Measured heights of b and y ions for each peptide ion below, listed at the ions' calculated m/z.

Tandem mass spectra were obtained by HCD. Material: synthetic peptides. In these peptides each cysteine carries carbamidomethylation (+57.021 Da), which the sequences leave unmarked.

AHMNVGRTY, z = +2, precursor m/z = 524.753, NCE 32
182.081	0.010 "y1"
209.103	0.700 "b2"
283.129	0.020 "y2"
340.144	0.150 "b3"
383.693	0.020 "b7^2"
434.216	0.020 "b8^2"
454.187	0.030 "b4"
489.235	0.360 "y8^2"
496.251	0.130 "y4"
553.255	0.020 "b5"
595.320	0.080 "y5"
709.363	0.420 "y6"
840.403	1.000 "y7"

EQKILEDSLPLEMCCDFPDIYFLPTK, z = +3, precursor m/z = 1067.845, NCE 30
147.113	0.090 "y1"
248.160	0.120 "y2"
258.108	0.040 "b2"
345.213	1.000 "y3"
386.203	0.030 "b3"
458.297	0.280 "y4"
499.287	0.100 "b4"
547.300	0.050 "y9^2"
577.309	0.020 "b10^2"
605.366	0.150 "y5"
612.372	0.070 "b5"
620.834	0.020 "y10^2"
698.372	0.010 "b12^2"
741.414	0.050 "b6"
768.429	0.180 "y6"
856.441	0.050 "b7"
881.513	0.080 "y7"
943.473	0.060 "b8"
996.540	0.040 "y8"
1056.557	0.160 "b9"
1073.488	0.050 "y17^2"
1093.593	0.440 "y9"
1240.661	0.100 "y10"
1266.694	0.020 "b11"
1355.688	0.070 "y11"
1395.737	0.030 "b12"
1515.719	0.050 "y12"
1526.777	0.010 "b13"
1675.750	0.030 "y13"
1806.790	0.010 "y14"

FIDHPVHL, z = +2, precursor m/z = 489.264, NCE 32
132.102	0.150 "y1"
261.160	0.190 "b2"
269.161	0.900 "y2"
301.674	0.220 "y5^2"
359.188	0.240 "y6^2"
368.229	0.150 "y3"
376.187	0.100 "b3"
415.730	0.200 "y7^2"
423.716	0.190 "b7^2"
465.282	1.000 "y4"
513.246	0.290 "b4"
602.341	0.290 "y5"
610.298	0.090 "b5"
709.367	0.390 "b6"
717.368	0.680 "y6"
830.452	0.170 "y7"
846.426	0.110 "b7"

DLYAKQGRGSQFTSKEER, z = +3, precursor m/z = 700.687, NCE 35
175.119	0.380 "y1"
229.118	0.520 "b2"
281.153	0.010 "y4^2"
304.162	0.500 "y2"
324.669	0.020 "y5^2"
375.193	0.030 "y6^2"
392.182	0.290 "b3"
433.204	0.070 "y3"
448.727	0.020 "y7^2"
463.219	0.060 "b4"
466.751	0.020 "b8^2"
561.299	0.060 "y4"
584.783	0.010 "y10^2"
602.807	0.020 "b11^2"
648.331	0.180 "y5"
662.834	0.040 "y11^2"
676.341	0.010 "b12^2"
691.345	0.360 "y12^2"
719.372	0.030 "b6"
749.379	0.190 "y6"
755.374	0.720 "y13^2"
776.394	0.010 "b7"
819.421	0.730 "y14^2"
834.429	0.030 "b15^2"
854.940	1.000 "y15^2"
896.447	0.090 "y7"
898.950	0.010 "b16^2"
936.472	0.560 "y16^2"
1024.506	0.010 "y8"
1168.559	0.040 "y10"

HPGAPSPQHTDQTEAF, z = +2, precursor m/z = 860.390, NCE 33
166.086	0.060 "y1"
235.119	1.000 "b2"
237.123	0.060 "y2"
292.140	0.030 "b3"
363.178	0.140 "b4"
455.220	0.020 "b9^2"
467.214	0.010 "y4"
505.744	0.020 "b10^2"
547.262	0.070 "b6"
563.257	0.080 "b11^2"
595.272	0.020 "y5"
627.286	0.070 "b12^2"
677.810	0.060 "b13^2"
742.332	0.090 "b14^2"
772.374	0.090 "b8"
777.850	0.080 "b15^2"
791.860	0.030 "y15^2"
909.433	0.050 "b9"
948.406	0.070 "y8"
1010.480	0.020 "b10"
1173.517	0.070 "y10"
1253.566	0.010 "b12"
1260.549	0.010 "y11"
1357.602	0.070 "y12"
1428.639	0.010 "y13"
1485.661	0.070 "y14"
1582.713	0.040 "y15"

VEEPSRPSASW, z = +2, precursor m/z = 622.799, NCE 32
205.097	0.200 "y1"
229.118	0.550 "b2"
292.129	0.150 "y2"
358.161	0.070 "b3"
444.222	0.090 "y8^2"
547.251	0.060 "y5"
698.347	0.050 "b6"
703.352	0.020 "y6"
790.384	0.070 "y7"
882.432	0.010 "b8"
887.437	1.000 "y8"
953.469	0.050 "b9"
1016.480	0.410 "y9"
1040.501	0.080 "b10"
1145.522	0.080 "y10"

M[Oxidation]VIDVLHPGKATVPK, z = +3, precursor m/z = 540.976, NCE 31
147.113	0.263 "y1"
244.166	0.863 "y2"
247.111	0.316 "b2"
343.234	0.042 "y3"
360.195	0.179 "b3"
399.248	0.421 "y8^2"
412.720	0.032 "b7^2"
444.282	0.011 "y4"
467.777	0.168 "y9^2"
475.222	0.063 "b4"
515.319	0.032 "y5"
524.319	0.116 "y10^2"
573.853	0.189 "y11^2"
631.367	0.621 "y12^2"
643.414	0.032 "y6"
687.909	1.000 "y13^2"
689.382	0.032 "b13^2"
700.435	0.053 "y7"
737.443	0.126 "y14^2"
737.908	0.358 "b14^2"
797.488	0.547 "y8"
934.547	0.074 "y9"

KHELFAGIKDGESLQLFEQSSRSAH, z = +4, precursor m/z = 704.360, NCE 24
156.077	0.800 "y1"
827.433	0.200 "b15^2"
850.426	0.600 "y23^3"
887.121	0.200 "b24^3"
895.919	0.200 "y16^2"
896.112	1.000 "y24^3"